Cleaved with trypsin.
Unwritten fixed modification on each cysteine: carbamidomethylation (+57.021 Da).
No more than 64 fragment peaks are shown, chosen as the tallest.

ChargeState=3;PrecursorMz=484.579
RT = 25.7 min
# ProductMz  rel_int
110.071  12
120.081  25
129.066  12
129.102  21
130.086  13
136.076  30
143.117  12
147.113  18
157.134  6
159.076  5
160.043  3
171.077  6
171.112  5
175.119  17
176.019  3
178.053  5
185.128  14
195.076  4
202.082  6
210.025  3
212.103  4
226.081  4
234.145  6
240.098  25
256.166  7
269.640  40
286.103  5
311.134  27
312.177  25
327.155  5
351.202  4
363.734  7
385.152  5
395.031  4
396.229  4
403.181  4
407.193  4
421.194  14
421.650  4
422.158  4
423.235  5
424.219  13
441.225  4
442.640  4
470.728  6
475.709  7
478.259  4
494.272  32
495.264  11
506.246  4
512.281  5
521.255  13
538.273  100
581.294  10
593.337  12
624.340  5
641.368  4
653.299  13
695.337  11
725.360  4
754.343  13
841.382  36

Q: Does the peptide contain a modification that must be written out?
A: No, there is none to report.

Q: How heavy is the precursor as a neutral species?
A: 1450.715 Da; that is (m/z − 1.00728) times 3.

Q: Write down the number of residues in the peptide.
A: Length: 13 residues.

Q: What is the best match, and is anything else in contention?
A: QQALAVSTDPEHR - very high, 99%

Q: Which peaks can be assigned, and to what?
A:
175.119 → y1
312.177 → y2
441.225 → y3
538.273 → y4
269.640 → y4(2+)
653.299 → y5
327.155 → y5(2+)
754.343 → y6
841.382 → y7
421.194 → y7(2+)
470.728 → y8(2+)
506.246 → y9(2+)
512.281 → b5
240.098 → b2-NH3
311.134 → b3-NH3
423.235 → b4-H2O
424.219 → b4-NH3
494.272 → b5-H2O
593.337 → b6-H2O
143.117 → internal AV-CO
157.134 → internal AL-CO
171.112 → internal AV
185.128 → internal AL
256.166 → internal ALA
403.181 → internal VSTD
110.071 → H immonium